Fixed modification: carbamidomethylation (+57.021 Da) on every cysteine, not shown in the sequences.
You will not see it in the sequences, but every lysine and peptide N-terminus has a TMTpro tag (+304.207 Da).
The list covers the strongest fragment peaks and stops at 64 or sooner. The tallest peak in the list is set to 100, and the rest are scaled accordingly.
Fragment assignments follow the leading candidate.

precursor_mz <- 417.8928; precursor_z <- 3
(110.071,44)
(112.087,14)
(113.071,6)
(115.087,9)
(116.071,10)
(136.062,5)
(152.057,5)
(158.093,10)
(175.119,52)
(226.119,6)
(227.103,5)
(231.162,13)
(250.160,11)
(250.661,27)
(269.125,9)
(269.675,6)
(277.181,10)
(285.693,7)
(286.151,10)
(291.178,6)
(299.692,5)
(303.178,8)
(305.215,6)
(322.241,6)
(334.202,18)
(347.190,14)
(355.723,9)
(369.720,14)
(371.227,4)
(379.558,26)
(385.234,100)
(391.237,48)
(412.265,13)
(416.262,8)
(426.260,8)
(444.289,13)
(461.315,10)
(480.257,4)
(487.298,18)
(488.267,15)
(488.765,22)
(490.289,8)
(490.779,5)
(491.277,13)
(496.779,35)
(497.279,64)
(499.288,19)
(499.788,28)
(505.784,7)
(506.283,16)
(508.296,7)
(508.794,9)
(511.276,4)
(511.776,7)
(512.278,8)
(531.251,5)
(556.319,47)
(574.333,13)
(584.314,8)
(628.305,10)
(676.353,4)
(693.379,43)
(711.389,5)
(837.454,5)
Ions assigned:
110.071 H immonium
112.087 R-17 immonium
158.093 y1-17
175.119 y1
231.162 b1^2
286.151 y2-17
291.178 b2-17^2
299.692 b2^2
303.178 y2
305.215 tag ion
334.202 b3-98^2
347.190 y6-98^2
369.720 b4-98^2
385.234 parent-98^3
416.262 y3
426.260 b5-98^2
461.315 b1
487.298 y4
490.289 b6-98^2
556.319 y5-98
693.379 y6-98
Rank 1: RHS[Phospho]ALQR (confident, 99%)
PTMs: phosphorylation on S3
Formula: C43[13C]7H88N17[15N]2O16P
Calculated mass: 1250.6570 Da
Precursor error: -0.3 ppm
Share of listed intensity explained: 45%
Bonds covered: 6 of 6
From protein: Kinesin-like protein KIF16B (KIF16B, Q96L93)
Neutral mass: 1250.657 Da

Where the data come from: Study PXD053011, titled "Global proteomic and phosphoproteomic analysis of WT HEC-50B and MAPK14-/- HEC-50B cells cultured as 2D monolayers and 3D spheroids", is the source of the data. Source species: Homo sapiens. Experimental condition: strain: HEC-50B; material: cells; time: 12 days culture; extract: phosphopeptides (Fe-NTA enrichment); mixed conditions: wild type and MAPK14 knockout, 2D monolayer and 3D spheroid; fraction: 4. The proteins had been digested by trypsin. Fragmentation was carried out by HCD, with Orbitrap Exploris 480 as the instrument.